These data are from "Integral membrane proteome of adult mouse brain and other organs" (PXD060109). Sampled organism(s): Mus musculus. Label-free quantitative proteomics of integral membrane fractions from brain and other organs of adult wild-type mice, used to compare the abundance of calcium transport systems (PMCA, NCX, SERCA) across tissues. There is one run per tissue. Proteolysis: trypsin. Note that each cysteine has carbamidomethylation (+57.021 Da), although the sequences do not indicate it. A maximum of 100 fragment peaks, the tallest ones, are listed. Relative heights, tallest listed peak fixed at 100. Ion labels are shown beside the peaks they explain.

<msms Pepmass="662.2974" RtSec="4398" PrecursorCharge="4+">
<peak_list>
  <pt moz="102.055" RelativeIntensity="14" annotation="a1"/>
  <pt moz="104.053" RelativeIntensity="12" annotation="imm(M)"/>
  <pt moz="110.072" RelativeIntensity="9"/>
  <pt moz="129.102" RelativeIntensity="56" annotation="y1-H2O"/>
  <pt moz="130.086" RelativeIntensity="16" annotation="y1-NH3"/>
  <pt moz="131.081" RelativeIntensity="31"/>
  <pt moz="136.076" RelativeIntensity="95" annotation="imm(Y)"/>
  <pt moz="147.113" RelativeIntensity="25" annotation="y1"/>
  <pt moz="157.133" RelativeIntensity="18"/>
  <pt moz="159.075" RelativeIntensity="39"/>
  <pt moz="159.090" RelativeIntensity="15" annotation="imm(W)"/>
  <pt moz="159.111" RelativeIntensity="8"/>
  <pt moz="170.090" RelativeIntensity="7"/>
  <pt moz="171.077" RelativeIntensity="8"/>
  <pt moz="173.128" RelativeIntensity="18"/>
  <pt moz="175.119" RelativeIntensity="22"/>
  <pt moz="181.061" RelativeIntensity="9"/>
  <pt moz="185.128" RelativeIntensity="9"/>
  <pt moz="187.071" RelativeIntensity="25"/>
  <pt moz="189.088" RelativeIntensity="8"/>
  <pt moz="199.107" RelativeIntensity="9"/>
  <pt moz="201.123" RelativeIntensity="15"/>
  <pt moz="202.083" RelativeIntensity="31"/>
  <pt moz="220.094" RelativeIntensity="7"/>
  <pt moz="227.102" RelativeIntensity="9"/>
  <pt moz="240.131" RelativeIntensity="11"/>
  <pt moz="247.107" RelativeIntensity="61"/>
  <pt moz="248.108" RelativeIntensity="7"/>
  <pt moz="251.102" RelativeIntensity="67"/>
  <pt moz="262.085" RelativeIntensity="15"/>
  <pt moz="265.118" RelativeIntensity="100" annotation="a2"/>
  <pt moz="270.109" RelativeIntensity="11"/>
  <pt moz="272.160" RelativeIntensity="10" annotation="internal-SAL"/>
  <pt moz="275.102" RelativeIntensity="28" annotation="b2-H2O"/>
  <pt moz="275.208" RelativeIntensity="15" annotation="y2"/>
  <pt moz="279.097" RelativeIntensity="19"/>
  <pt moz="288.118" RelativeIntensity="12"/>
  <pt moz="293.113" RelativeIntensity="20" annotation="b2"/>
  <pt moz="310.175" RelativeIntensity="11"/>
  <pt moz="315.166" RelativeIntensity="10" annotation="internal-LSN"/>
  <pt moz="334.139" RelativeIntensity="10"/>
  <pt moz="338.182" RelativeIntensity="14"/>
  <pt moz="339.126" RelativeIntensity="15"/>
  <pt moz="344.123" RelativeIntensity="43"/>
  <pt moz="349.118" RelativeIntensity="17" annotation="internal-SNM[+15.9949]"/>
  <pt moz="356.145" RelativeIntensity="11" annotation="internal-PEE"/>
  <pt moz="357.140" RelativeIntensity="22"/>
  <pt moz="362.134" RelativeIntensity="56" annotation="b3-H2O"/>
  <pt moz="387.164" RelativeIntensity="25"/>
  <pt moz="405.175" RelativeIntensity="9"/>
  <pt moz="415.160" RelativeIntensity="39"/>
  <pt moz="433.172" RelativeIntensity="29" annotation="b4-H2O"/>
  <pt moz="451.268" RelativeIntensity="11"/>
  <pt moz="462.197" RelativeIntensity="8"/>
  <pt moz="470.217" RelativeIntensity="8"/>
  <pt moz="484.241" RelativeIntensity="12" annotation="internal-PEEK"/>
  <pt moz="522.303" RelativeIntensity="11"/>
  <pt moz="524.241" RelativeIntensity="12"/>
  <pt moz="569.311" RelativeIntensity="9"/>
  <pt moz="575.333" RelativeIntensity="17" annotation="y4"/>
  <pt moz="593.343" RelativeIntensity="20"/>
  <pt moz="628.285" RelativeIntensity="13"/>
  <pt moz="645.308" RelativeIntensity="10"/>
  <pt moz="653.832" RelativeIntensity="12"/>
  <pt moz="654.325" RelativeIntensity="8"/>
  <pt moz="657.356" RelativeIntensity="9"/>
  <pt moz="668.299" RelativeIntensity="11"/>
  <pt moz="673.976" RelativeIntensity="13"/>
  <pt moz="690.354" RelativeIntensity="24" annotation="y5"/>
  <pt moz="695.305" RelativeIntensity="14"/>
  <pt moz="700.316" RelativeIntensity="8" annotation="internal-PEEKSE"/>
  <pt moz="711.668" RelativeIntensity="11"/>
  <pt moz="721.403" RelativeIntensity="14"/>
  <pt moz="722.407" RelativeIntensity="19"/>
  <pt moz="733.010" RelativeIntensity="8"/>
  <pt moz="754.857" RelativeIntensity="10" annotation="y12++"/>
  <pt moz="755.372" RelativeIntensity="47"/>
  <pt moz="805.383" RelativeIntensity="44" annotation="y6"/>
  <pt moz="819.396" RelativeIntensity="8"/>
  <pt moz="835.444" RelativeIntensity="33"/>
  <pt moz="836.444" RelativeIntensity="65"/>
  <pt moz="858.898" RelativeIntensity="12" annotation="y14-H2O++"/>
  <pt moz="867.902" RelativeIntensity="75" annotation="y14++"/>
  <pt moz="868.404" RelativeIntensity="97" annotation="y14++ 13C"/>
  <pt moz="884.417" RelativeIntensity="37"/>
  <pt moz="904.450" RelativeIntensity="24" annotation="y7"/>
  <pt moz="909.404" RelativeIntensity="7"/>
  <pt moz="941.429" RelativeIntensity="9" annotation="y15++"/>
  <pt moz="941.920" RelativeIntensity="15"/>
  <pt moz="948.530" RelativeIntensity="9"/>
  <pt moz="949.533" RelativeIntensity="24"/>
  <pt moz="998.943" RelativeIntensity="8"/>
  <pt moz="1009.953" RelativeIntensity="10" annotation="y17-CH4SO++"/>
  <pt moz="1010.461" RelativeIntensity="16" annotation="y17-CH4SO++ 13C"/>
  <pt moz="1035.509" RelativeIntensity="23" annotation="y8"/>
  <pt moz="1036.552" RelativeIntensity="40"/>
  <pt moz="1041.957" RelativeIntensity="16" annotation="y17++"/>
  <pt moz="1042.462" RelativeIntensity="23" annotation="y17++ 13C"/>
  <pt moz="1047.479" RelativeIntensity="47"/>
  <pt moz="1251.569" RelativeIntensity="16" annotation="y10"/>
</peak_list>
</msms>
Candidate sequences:
  EYSALSNM[+15.9949]PEEKSEMVDDNWKK (prob. 99%)
Precursor error: -0.8 ppm
Cleavages seen: 13 of 21
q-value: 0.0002
Protein match: Glutamyl aminopeptidase (Enpep, P16406)
Location: 244-265
Residues whose order the peaks leave open: E1-Y2, S3-L5, S6-N7, P9-E10, E11-K12, S13-E14, N19-W20
Probable second peptide in the scan: DATSLNQAALYR [z=2] - y1 175.119, b2 187.071, b3 288.118, y2 338.182, y3 451.268, y4 522.303, y5 593.343, y6 721.403, y7 835.444, y8 948.530